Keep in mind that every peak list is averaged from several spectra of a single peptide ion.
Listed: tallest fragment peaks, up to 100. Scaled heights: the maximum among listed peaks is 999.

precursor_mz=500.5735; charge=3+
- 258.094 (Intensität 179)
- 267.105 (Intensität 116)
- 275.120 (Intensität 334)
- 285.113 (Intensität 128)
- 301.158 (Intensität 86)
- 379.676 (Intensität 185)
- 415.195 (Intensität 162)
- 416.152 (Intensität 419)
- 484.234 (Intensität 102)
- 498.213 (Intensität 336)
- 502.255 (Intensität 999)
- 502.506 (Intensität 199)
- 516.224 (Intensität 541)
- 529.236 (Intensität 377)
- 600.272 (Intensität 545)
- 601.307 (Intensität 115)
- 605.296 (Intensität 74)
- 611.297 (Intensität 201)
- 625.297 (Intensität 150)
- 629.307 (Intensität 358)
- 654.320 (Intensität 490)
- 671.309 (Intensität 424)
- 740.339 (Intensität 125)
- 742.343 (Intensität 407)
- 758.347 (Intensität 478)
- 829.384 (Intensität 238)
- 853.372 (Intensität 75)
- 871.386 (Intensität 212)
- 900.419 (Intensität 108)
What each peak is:
- 285.11: y2+ +EH
- 416.15: y3+ +M
- 529.24: y4+ +I
- 600.27: y5+ +A
- 671.31: y6+ +A
- 742.34: y7+ +A
- 871.39: y8+ +E
- 275.12: b2+ +HH
- 516.22: b5+ +PGS
- 629.31: b6+ +I
- 758.35: b7+ +E
- 379.68: b7++
- 829.38: b8+ +A
- 415.20: b8++
- 900.42: b9+ +A
- 267.11: y2-H2O+
- 853.37: y8-H2O+
- 498.21: b5-H2O+
- 611.30: b6-H2O+
- 740.34: b7-H2O+
- 601.31: a6+
- 484.23: internal-PGSIE
Match: HHPGSIEAAAIMEH
Match confidence: 99%
Modified residues: none; Elemental formula: C64H98N20O20S; Theoretical neutral mass: 1498.6987 Da; Share of listed intensity explained: 73%

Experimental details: Species sampled: Zea mays. How were the ions fragmented? By CID.